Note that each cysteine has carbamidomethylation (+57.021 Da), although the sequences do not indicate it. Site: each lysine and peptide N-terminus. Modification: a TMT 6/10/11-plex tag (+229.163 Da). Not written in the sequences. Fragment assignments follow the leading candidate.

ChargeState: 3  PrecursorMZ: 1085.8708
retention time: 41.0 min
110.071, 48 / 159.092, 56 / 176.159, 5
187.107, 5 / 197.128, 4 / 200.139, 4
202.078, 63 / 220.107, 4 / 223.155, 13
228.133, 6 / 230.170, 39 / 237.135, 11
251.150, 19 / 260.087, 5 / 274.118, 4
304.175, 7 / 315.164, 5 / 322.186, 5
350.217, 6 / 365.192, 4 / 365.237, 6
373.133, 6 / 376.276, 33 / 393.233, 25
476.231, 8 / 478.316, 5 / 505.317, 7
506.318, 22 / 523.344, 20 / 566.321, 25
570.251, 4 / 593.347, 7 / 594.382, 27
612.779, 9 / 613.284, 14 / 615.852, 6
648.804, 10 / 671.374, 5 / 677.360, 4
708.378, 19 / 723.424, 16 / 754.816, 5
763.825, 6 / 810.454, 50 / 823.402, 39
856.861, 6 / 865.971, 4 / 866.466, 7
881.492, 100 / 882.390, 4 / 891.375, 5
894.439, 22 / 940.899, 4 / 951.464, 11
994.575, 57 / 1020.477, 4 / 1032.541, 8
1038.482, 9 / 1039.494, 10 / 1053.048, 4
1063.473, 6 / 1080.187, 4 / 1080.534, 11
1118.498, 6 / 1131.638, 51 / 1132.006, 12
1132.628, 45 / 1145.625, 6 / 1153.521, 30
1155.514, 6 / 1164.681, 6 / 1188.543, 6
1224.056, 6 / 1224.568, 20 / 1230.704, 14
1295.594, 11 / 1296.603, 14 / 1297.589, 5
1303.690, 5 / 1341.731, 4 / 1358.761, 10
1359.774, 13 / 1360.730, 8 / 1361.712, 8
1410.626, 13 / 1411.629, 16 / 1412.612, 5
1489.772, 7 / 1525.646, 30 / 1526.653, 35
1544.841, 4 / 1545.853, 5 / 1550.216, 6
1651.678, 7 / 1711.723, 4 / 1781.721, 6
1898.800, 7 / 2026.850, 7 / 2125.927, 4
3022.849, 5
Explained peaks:
y1 +K 376.276
y2 +F 523.344
y3 +A 594.382
y4 +E 723.424
y5 +S 810.454
y6 +A 881.492
y7 +L 994.575
y8 +H 1131.638
y8++ 566.321
y9 +V 1230.704
y9++ 615.852
y10 +Q 1358.761
y13++ +WSV 865.971
b1 +Y 393.233
b2 +I 506.318
b3 +S 593.347
b4 +D 708.378
b5 +D 823.402
b6 +A 894.439
b7 +G 951.464
b9 +SD 1153.521
b10 +A 1224.568
b11 +A 1295.594
b12 +D 1410.626
b13 +D 1525.646
b14 +W 1711.723
y10-NH3 1341.731
y10-NH3++ 671.374
b8-H2O 1020.477
a1 365.237
p-NH3+++ 1080.187
SV internal 187.107
VQ-CO internal 200.139
HL-CO internal 223.155
VQ internal 228.133
VH internal 237.135
HL internal 251.150
GSD internal 260.087
WS internal 274.118
SVQ internal 315.164
HLA internal 322.186
VHL internal 350.217
QVH internal 365.192
DAAD internal 373.133
immonium H 110.071
immonium W 159.092
tag ion 230.170
y13++ isotope 866.466
b11 isotope 1296.603
y10 isotope 1359.774
b12 isotope 1411.629
b13 isotope 1526.653
Peptide matches:
* YISDDAGSDAADDWSVQVHLASEAFK - 99%
PTMs: only the fixed ones
Elemental formula: C138[13C]8H217N33[15N]2O49
Mass error: +4.1 ppm
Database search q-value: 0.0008
Measured neutral mass: 3254.591 Da
Stretches of unproven order: S8-D9, S15-V16

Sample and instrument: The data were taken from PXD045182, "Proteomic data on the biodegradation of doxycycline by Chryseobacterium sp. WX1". The sample is from Chryseobacterium sp. P567. Recorded for this sample: strain: WX1; material: cells; time: 24 h; medium: doxycycline degradation medium. The peptides come from proteins digested with trypsin. Spectra were recorded on Orbitrap Exploris 480 using HCD fragmentation.